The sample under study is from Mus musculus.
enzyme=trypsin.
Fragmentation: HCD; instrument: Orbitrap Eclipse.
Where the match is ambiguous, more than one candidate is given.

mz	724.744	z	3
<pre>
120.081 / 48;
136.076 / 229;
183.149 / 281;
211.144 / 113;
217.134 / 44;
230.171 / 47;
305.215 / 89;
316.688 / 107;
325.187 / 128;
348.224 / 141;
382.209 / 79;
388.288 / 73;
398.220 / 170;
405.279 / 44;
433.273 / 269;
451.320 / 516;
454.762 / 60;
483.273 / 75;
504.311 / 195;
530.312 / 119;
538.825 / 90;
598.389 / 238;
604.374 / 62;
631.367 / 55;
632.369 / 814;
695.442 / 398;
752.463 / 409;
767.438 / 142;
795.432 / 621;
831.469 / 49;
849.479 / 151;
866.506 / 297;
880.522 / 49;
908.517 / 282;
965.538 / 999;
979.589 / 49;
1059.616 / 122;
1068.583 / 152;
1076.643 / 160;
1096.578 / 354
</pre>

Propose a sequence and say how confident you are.
1) (+304.21)-QAQYLGMPINGPFK(+304.21) (prob. 0.99)

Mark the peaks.
  120.08 imm(F)
  136.08 imm(Y)
  183.15 internal-PI-CO
  211.14 internal-PI
  305.22 intact tag
  325.19 internal-PIN
  348.22 y3 2+
  382.21 internal-PING
  405.28 a1
  433.27 b1
  451.32 y1
  504.31 b2
  530.31 y7-NH3 2+
  538.83 y7 2+
  598.39 y2
  604.37 a3
  632.37 b3
  695.44 y3
  752.46 y4
  767.44 a4
  795.43 b4
  849.48 y5-NH3
  866.51 y5
  880.52 a5
  908.52 b5
  965.54 b6
  979.59 y6
  1059.62 y7-NH3
  1068.58 a7
  1076.64 y7
  1096.58 b7

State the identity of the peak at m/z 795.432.
m/z: 795.432 | Ion: b4 | Description: the first 4 residues (QAQY), charge 1+